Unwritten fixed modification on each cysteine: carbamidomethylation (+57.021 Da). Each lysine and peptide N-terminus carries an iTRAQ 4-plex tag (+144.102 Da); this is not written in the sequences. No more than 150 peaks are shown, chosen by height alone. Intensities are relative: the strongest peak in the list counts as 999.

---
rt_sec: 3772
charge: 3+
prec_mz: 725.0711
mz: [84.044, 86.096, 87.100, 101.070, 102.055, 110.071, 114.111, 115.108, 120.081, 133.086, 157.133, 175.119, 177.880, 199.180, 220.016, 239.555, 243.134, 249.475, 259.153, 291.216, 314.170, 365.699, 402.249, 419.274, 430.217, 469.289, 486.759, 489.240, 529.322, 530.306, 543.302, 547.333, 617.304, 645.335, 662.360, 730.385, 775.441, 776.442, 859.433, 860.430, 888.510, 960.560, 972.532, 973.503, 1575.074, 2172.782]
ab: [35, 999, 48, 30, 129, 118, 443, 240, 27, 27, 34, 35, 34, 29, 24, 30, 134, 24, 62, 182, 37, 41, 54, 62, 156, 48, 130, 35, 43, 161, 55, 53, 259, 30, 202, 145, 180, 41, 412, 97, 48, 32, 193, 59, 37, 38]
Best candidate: TNEQIELLEALLDQQK
Confidence: 99%
Monoisotopic mass: 2172.1881 Da
Precursor mass error: +1.5 ppm
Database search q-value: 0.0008
Residues whose order the peaks leave open: T1-E3, L8-A10
Peak assignments: [(84.04, "immonium E-H2O"), (86.10, "immonium L/I"), (87.10, "immonium L/I iso1"), (101.07, "immonium Q"), (102.06, "immonium E"), (114.11, "reporter ion"), (115.11, "reporter ion"), (243.13, "int IE"), (291.22, "y1"), (314.17, "int LEA"), (402.25, "y2-NH3"), (419.27, "y2"), (489.24, "b3"), (529.32, "y3-H2O"), (530.31, "y3-NH3"), (547.33, "y3"), (617.30, "b4"), (645.34, "y4-NH3"), (662.36, "y4"), (730.39, "b5"), (775.44, "y5"), (776.44, "y5 iso1"), (859.43, "b6"), (860.43, "b6 iso1"), (888.51, "y6"), (972.53, "b7")]

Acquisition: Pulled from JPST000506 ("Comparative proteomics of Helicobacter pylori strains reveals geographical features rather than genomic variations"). The sample: organism: Helicobacter pylori. The sample was digested using trypsin.